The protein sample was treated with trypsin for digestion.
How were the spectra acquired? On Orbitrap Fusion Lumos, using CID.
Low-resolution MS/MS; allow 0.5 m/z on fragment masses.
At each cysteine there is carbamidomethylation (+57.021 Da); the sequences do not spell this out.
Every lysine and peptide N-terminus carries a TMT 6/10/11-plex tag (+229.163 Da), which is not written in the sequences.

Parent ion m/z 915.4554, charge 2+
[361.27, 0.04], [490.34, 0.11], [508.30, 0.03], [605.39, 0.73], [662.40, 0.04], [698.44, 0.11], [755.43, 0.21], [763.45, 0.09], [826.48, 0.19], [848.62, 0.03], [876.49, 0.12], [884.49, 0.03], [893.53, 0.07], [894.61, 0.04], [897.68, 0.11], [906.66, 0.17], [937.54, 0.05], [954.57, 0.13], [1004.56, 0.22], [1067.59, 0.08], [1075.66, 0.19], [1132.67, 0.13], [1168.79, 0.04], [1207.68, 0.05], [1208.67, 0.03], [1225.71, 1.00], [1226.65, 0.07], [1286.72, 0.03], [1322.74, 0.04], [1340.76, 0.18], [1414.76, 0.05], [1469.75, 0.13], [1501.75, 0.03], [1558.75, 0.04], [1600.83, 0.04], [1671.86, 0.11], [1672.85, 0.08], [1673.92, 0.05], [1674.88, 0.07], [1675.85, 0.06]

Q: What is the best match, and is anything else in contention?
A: {"MEDGTLQAGPGGASGPR": "very strong, 99%"}

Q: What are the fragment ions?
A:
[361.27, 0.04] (b1), [490.34, 0.11] (b2), [508.30, 0.03] (?), [605.39, 0.73] (b3), [662.40, 0.04] (b4), [698.44, 0.11] (y8), [755.43, 0.21] (y9), [763.45, 0.09] (b5), [826.48, 0.19] (y10), [848.62, 0.03] (a6), [876.49, 0.12] (b6), [884.49, 0.03] (?), [893.53, 0.07] (?), [894.61, 0.04] (?), [897.68, 0.11] (?), [906.66, 0.17] (p-H2O^2), [937.54, 0.05] (y11-NH3), [954.57, 0.13] (y11), [1004.56, 0.22] (b7), [1067.59, 0.08] (y12), [1075.66, 0.19] (b8), [1132.67, 0.13] (b9), [1168.79, 0.04] (y13), [1207.68, 0.05] (y14-H2O), [1208.67, 0.03] (?), [1225.71, 1.00] (y14), [1226.65, 0.07] (y14+i), [1286.72, 0.03] (b11), [1322.74, 0.04] (y15-H2O), [1340.76, 0.18] (y15), [1414.76, 0.05] (b13), [1469.75, 0.13] (y16), [1501.75, 0.03] (b14), [1558.75, 0.04] (b15), [1600.83, 0.04] (?), [1671.86, 0.11] (?), [1672.85, 0.08] (?), [1673.92, 0.05] (?), [1674.88, 0.07] (?), [1675.85, 0.06] (?)

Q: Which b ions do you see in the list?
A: b1, b2, b3, b4, b5, b6, b7, b8, b9, b11, b13, b14 and b15.

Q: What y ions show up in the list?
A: y8, y9, y10, y11, y12, y13, y14, y15 and y16.

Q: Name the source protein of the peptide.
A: DNA polymerase subunit gamma-1 (POLG, P54098), residues 774 to 790.

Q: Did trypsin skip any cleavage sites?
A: The peptide contains none.